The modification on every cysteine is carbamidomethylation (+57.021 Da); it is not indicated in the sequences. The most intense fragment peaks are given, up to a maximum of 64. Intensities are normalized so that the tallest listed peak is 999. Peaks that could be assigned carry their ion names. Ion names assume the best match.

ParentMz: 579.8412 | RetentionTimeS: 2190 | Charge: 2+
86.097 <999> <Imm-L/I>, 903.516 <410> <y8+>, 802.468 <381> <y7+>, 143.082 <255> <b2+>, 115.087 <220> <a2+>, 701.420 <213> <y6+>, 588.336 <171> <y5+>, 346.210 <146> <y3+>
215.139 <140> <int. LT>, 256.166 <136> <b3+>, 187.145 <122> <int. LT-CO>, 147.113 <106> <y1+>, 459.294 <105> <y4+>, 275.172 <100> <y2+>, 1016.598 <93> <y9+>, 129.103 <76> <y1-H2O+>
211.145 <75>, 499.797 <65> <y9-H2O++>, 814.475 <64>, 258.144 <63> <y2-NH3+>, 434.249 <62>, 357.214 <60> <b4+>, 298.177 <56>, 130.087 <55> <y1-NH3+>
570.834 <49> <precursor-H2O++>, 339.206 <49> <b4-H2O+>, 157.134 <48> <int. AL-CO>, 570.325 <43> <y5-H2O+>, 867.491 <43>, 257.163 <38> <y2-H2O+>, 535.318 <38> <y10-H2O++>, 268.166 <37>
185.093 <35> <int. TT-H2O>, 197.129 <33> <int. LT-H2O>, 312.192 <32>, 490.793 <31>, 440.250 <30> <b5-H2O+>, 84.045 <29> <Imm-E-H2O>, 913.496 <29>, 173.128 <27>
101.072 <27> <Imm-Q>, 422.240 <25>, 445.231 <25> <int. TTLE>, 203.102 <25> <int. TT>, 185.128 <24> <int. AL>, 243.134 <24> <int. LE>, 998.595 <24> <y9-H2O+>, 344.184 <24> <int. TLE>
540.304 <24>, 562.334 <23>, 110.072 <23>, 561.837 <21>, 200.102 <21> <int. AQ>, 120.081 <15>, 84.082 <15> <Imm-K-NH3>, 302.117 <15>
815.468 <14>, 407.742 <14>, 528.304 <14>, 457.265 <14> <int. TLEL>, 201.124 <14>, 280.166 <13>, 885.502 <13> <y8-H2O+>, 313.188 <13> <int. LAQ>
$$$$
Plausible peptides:
1) AALTTLELAQK [0.99]
PTMs: none; Monoisotopic mass: 1157.6656 Da; Share of listed intensity explained: 87%; Bond coverage: 9 of 10; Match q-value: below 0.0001; From protein: Transcription termination/antitermination protein NusA (nusA, A0A6L9JKR9); Protein positions: 419-429; Organism: Photorhabdus laumondii; Order not fixed by the main ion series: none

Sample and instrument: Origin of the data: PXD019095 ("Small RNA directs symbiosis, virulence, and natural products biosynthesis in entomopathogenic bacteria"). Source species: Photorhabdus laumondii. The study examines how the Hfq-dependent small RNA ArcZ controls specialized metabolite production in entomopathogenic bacteria by base-pairing with the mRNA of the repressor HexA. Label-free proteomics of bacterial cell pellets was used alongside transcriptomics to describe the regulon. The protease used was trypsin. Which instrument? Q Exactive.